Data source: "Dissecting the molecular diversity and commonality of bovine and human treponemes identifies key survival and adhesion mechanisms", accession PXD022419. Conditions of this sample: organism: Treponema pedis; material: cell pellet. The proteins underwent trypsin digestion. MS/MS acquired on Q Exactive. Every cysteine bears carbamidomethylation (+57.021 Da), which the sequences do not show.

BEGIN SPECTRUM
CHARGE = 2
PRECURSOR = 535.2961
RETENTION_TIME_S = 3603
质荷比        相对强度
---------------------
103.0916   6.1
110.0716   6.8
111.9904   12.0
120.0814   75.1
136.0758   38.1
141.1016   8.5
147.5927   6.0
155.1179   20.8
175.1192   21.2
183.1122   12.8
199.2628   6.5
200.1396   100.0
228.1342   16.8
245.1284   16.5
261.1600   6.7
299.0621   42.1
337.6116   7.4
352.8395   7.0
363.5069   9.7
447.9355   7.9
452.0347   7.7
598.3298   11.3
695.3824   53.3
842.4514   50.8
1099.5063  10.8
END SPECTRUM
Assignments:
* 200.1396 = a2
* 120.0814 = F immonium
* 695.3824 = y5
* 842.4514 = y6
* 136.0758 = Y immonium
* 175.1192 = y1
* 228.1342 = b2
* 245.1284 = int FP
* 598.3298 = y4
* 261.1600 = int IF
Call: NIFPFIYR (confidence 0.98)
Modified residues: none | Formula: C54H76N12O11 | Calculated mass: 1068.5757 Da | Precursor mass error: +1.9 ppm | Matched intensity: 69% | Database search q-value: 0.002 | Observed mass: 1068.578 Da